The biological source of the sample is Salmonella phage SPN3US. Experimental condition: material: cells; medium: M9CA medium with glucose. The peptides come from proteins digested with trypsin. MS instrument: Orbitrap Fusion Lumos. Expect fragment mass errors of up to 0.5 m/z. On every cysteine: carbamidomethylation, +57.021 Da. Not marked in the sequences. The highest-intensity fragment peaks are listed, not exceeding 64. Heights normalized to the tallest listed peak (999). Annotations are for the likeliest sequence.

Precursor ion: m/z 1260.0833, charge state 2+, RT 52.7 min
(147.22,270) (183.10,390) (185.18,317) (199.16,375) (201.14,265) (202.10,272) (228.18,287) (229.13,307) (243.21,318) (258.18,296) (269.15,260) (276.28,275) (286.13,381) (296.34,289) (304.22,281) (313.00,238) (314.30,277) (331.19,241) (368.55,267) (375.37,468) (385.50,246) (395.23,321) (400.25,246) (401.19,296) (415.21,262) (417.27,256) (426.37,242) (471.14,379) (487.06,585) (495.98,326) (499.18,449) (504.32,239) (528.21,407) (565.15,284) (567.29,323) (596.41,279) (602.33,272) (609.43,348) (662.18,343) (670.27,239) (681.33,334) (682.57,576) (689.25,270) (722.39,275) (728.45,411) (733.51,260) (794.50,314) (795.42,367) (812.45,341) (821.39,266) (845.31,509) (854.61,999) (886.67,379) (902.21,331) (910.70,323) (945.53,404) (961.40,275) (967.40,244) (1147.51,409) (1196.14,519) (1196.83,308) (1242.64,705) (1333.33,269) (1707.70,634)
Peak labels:
y1: 147.22
y2: 276.28
y3: 375.37
y4: 504.32
y6: 689.25
y8: 945.53
y16: 1707.70
y16++: 854.61
b2: 185.18
b6: 602.33
b8: 812.45
y2-H2O: 258.18
b7-H2O: 681.33
b8-H2O: 794.50
b8-NH3: 795.42
Peptide call: IANSESPIPGGGDDYTQQQGEVEK - 90%
PTMs: none
Monoisotopic mass: 2518.1460 Da
Matched intensity: 26%
Cleavages seen: 9 of 23
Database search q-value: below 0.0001